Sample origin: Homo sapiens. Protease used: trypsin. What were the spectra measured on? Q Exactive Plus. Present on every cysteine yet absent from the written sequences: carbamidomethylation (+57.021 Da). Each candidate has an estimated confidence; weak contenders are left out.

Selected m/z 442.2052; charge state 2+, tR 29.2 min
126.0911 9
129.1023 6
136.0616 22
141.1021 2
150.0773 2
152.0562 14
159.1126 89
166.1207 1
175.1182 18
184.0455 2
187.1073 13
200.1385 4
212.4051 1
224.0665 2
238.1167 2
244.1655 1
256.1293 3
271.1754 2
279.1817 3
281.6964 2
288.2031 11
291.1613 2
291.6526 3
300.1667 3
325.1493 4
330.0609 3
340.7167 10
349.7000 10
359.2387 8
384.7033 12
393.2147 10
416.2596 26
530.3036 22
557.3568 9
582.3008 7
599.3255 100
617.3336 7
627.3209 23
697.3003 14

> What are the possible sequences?
SVS[+79.9663]NGALR
Chance of being right: 99%
Runners-up: nothing close

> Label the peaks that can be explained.
175.12 (y1) | 288.20 (y2) | 359.24 (y3) | 416.26 (y4) | 530.30 (y5) | 697.30 (y6) | 187.11 (b2) | 271.18 (y2-NH3) | 599.33 (y6-H3PO4) | 300.17 (y6-H3PO4^2+) | 349.70 (y7-H3PO4^2+) | 256.13 (b3-H3PO4) | 159.11 (a2) | 393.21 (p-H3PO4^2+)

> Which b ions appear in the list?
b2.